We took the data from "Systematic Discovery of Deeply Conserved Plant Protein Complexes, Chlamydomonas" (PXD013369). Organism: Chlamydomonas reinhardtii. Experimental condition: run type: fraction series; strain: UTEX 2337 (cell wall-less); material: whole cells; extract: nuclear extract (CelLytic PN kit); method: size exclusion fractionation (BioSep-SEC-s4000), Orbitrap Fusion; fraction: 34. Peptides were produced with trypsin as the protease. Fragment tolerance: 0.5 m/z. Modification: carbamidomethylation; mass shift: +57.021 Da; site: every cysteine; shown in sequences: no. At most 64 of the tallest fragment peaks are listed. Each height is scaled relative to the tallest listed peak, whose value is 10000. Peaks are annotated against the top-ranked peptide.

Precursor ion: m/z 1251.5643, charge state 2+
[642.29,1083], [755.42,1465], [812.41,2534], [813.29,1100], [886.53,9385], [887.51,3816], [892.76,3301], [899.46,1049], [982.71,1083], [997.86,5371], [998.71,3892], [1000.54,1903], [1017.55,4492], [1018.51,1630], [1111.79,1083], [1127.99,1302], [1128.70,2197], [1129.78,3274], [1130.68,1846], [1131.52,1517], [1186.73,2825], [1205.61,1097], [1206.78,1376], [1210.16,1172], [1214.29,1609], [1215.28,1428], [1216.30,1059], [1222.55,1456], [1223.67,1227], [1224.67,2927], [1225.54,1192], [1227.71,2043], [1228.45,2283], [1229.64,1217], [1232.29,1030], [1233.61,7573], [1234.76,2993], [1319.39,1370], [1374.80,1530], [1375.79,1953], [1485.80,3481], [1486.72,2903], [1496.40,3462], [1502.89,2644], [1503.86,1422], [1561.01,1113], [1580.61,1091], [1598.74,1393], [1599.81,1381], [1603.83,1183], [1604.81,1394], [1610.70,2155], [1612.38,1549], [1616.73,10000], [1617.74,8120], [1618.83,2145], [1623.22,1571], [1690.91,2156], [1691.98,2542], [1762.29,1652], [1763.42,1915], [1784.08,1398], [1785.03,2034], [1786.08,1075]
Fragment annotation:
886.53	y8
1017.55	y9
1374.80	y12
1502.89	y13
1603.83	y14
1690.91	y15
812.41	b6
899.46	b7
1000.54	b8
1485.80	b12
1616.73	b13
1224.67	b10-NH3
1598.74	b13-H2O
1128.70	b9 or y10-H2O
813.29	b6 13C
887.51	y8 13C
1018.51	y9 13C
1225.54	b10-NH3 13C
1486.72	b12 13C
1503.86	y13 13C
1599.81	b13-H2O 13C
1604.81	y14 13C
1617.74	b13 13C
1691.98	y15 13C
Putative IDs:
1. DIEQYYSTQIDEMPMNVAELI: 90%
Mods: none | Precursor mass error: -8.0 ppm | Cleavages seen: 6 of 20 | Source protein: RNA helicase (CHLRE_03g199647v5, A0A2K3DZM1) | Protein positions: 379-399 | Taxon: Chlamydomonas reinhardtii | Observed mass: 2501.114 Da | Order not fixed by the main ion series: D1-Y6, I10-E12, P14-I21